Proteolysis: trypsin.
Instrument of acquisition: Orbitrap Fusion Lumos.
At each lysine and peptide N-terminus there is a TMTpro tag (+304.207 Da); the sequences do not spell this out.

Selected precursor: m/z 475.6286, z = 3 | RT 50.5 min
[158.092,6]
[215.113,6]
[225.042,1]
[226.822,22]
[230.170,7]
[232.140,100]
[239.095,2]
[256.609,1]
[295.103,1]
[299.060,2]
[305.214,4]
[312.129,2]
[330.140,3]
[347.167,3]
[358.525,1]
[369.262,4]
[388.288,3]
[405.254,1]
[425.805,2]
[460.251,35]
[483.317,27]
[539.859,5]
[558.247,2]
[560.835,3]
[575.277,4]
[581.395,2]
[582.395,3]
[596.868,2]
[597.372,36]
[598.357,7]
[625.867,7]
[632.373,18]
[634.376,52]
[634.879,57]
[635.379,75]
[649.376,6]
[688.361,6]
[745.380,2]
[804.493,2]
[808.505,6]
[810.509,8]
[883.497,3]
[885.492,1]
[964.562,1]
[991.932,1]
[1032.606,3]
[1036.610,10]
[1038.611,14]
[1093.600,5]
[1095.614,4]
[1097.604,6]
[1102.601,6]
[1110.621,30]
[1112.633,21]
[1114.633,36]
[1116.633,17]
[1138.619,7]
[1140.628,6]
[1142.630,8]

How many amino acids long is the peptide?
It contains 7 residues.

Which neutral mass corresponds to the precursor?
1423.864 Da, which is the difference m/z − 1.00728 multiplied by 3.

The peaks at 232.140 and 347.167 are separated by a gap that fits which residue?
The step is 115.027; asparagine (N) with deamidation has residue mass 115.027 and matches it.

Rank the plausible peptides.
KLDLN(+0.98)GR
Match confidence: 99%

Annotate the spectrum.
y(2)+ (232.140); b(5)++ (597.372); y(4)+ (460.251); b(3)++ (483.317); y(6)+ (688.361); y(2)-NH3+ (215.113); y(1)-NH3+ (158.092); b(4)++ (539.859); y(5)+ (575.277); whole tag (305.214); b(1)++ (369.262); y(3)+ (347.167); y(3)-NH3+ (330.140); b(2)++ (425.805); y(5)-NH3+ (558.247)

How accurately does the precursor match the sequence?
The calculated m/z equals 475.6287; accordingly, the error equals -0.3 ppm.

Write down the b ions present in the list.
b1, b2, b3, b4 and b5.